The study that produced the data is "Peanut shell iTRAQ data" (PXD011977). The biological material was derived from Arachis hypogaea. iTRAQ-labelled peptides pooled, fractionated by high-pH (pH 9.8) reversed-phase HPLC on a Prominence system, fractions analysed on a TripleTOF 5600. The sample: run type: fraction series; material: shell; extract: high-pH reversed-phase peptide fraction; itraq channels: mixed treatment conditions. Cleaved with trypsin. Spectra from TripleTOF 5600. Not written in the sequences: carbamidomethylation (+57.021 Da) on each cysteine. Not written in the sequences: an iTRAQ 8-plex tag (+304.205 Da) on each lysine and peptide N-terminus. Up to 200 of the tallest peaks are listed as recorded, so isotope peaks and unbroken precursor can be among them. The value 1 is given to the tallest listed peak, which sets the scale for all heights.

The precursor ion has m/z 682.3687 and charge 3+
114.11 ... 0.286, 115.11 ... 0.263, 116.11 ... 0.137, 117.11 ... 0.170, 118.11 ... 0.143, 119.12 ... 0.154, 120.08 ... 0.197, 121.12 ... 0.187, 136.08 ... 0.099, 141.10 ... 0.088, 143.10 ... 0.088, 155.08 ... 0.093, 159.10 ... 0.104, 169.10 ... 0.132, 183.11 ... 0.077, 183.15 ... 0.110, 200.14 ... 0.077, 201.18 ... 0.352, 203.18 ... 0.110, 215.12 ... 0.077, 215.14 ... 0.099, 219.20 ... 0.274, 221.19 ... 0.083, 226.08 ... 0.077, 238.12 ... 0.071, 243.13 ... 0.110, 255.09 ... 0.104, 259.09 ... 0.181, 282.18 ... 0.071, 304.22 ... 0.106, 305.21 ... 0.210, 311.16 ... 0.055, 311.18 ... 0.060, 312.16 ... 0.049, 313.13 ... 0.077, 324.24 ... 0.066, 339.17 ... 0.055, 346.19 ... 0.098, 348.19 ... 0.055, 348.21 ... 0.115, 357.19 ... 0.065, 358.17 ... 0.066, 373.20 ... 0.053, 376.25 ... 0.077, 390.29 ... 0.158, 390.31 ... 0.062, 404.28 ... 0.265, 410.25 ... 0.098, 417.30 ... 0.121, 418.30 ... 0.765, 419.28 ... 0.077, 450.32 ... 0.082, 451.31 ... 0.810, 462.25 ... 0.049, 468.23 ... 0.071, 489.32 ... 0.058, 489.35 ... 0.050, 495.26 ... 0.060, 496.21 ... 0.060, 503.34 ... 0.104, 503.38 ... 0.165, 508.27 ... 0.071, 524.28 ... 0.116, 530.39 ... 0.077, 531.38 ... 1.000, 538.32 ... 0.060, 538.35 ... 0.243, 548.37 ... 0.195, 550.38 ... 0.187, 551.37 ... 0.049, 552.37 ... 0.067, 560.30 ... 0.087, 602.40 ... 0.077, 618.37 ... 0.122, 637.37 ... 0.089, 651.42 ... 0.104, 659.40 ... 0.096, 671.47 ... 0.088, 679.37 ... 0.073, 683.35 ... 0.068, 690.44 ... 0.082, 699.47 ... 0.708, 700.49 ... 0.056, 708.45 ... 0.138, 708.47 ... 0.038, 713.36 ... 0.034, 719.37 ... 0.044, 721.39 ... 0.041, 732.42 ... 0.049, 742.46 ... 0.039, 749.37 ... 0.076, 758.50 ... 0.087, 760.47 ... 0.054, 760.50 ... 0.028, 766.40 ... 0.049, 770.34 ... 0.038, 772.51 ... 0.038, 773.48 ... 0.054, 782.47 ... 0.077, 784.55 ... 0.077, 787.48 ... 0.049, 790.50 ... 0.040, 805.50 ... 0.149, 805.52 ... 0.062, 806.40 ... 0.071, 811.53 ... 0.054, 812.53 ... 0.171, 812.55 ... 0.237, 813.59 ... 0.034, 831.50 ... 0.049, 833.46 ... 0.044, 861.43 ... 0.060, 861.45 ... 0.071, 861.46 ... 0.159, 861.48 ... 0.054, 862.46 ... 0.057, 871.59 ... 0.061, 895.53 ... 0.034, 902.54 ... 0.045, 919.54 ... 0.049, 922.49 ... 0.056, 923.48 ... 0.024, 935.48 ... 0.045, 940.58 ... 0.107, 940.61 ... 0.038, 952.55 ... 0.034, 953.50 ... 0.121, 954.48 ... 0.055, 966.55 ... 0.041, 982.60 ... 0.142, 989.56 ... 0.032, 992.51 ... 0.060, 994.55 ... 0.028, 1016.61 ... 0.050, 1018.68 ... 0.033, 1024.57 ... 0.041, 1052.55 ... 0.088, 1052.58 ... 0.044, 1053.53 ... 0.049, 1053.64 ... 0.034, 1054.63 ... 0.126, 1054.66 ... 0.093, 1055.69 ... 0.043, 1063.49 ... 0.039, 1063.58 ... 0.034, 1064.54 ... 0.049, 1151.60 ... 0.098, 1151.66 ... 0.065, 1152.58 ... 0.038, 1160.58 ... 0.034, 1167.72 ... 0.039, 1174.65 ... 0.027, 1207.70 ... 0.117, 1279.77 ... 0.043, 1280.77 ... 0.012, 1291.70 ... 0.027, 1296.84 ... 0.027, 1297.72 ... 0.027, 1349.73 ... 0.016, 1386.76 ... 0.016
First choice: ALENEMAPILVVATNR [90%]
Modified residues: only the fixed ones | Molecular formula: C82[13C]7H153N24[15N]O27S | Calculated monoisotopic mass: 2044.1294 Da | Precursor error: -22.0 ppm | Share of listed intensity explained: 13% | Backbone bonds with an ion: 10 of 15 | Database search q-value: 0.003 | Observed mass: 2044.084 Da
Explained peaks: 114.11 reporter ion, 115.11 reporter ion, 116.11 reporter ion, 117.11 reporter ion, 118.11 reporter ion, 119.12 reporter ion, 121.12 reporter ion, 376.25 b1, 489.32 b2, 560.30 y5, 618.37 b3, 732.42 b4, 833.46 a5, 861.46 b5, 982.60 y9, 992.51 b6, 1053.64 y10, 1160.58 b8, 1386.76 b10